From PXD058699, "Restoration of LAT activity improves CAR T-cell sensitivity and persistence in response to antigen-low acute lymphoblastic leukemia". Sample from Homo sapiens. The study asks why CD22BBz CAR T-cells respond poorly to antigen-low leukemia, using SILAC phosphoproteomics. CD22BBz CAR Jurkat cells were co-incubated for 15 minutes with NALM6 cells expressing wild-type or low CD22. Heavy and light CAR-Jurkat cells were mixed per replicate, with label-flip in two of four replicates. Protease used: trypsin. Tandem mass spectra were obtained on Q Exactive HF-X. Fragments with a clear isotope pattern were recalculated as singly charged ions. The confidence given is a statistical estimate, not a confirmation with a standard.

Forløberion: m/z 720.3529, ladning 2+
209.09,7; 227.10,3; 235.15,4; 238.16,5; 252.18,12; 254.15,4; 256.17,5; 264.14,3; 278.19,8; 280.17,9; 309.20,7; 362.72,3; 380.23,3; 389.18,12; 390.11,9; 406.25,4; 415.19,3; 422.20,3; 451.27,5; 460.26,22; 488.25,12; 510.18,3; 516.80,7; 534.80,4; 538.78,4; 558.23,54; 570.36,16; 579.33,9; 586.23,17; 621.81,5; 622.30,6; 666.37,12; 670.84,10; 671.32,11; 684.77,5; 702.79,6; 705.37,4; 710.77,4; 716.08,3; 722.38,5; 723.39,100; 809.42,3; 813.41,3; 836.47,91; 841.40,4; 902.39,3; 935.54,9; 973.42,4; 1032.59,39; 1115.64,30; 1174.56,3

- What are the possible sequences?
  EPT[Phospho]PVLGSGAAAAGR[Label:13C(6)] (prob. 0.99)

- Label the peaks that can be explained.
  - b2-H2O+, 209.09
- b2+, 227.10
- y2+, 238.16
- y3+, 309.20
- y4+, 380.23
- b3-H2O+, 390.11
- y5+, 451.27
- y12++, 516.80
- y7+, 579.33
- b5-H2O+, 586.23
- y8+, 666.37
- y9-H2O+, 705.37
- y9+, 723.39
- y10+, 836.47
- y11+, 935.54
- y12+, 1032.59
- y13-H3PO4+, 1115.64

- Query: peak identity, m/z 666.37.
  m/z 666.37: y8+, the last 8 residues (SGAAAAGR), charge 1+.